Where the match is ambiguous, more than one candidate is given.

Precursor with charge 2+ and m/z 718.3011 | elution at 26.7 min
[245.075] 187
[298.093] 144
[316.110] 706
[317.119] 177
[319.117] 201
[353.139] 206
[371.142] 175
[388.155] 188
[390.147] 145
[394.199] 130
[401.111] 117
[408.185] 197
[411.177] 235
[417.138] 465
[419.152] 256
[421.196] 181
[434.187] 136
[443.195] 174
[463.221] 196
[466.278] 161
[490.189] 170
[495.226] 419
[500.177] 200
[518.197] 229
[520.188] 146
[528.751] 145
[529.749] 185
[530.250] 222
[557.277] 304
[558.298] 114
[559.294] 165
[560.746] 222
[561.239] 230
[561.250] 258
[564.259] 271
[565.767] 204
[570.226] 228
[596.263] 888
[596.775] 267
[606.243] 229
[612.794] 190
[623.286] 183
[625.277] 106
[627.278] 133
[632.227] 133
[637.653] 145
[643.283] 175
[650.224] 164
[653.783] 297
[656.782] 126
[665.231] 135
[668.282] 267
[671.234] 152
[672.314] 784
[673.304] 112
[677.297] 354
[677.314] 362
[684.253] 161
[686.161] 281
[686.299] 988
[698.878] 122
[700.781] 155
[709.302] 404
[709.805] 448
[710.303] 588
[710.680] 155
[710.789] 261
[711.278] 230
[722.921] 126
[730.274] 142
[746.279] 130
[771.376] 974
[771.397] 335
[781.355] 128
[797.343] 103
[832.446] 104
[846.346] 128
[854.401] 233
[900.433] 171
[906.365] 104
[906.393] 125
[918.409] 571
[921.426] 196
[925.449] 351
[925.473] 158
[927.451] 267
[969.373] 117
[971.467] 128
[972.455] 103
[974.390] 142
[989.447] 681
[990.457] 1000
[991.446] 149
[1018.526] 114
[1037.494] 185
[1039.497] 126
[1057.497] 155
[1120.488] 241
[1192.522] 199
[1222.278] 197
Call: EDAMAM(ox)VDHC(cam)LK
How sure: 99%
Modified residues: oxidation on M6 and carbamidomethylation on C10; Chemical formula: C57H94N16O21S3; Theoretical neutral mass: 1434.5942 Da; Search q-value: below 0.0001; Order taken from the database: H9-K12
Assigned peaks:
b2: 245.075
b3: 316.110
int. HC(cam)L: 411.177
y8^2: 495.226
b5-H2O: 500.177
y9-CH4SO^2: 528.751
y4: 557.277
y9^2: 560.746
y9^2 iso1: 561.250
y10^2: 596.263
y11^2: 653.783
b6: 665.231
y5: 672.314
precursor-CH4SO^2: 686.299
precursor-H2O^2: 709.302
precursor-H2O^2 iso1: 709.805
precursor-H2O^2 iso2: 710.303
b7-H2O: 746.279
y6: 771.376
y7: 918.409
y8-CH4SO: 925.449
y8: 989.447
y9: 1120.488

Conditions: Source organism: Homo sapiens. Sample conditions: material: esophagogastric junction tissue. The proteins were cleaved with trypsin. Note that the instrument was autoflex.